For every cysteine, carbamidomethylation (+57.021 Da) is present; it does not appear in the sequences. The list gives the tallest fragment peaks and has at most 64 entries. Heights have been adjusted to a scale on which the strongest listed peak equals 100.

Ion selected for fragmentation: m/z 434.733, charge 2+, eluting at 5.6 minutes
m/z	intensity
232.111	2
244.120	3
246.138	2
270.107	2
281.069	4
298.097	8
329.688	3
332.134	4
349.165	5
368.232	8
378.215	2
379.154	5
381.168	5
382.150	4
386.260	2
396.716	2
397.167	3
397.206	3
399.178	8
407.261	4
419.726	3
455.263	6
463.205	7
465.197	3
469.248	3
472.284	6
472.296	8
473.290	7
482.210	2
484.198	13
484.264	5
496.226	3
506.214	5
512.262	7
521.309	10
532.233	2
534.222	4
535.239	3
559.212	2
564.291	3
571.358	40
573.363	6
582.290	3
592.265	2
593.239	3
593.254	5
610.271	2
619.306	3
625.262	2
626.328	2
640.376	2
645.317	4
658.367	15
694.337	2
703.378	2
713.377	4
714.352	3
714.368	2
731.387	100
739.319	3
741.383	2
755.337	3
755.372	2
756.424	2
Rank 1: HCVSPLR, 90%
Modified residues: only the fixed ones; Theoretical neutral mass: 867.4385 Da; Intensity explained: 50%; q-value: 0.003; Precursor neutral mass: 867.451 Da
Marked peaks: 472.284: y_4 | 571.358: y_5 | 731.387: y_6 | 298.097: b_2 | 397.167: b_3 | 484.198: b_4 | 694.337: b_6 | 368.232: y_3-NH3 | 455.263: y_4-NH3 | 713.377: y_6-H2O | 714.368: y_6-NH3 | 379.154: b_3-H2O

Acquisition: Sample organism: Adineta vaga. Recorded for this sample: material: whole animal soluble protein extract. The enzyme used for digestion was trypsin. Source instrument: timsTOF Pro.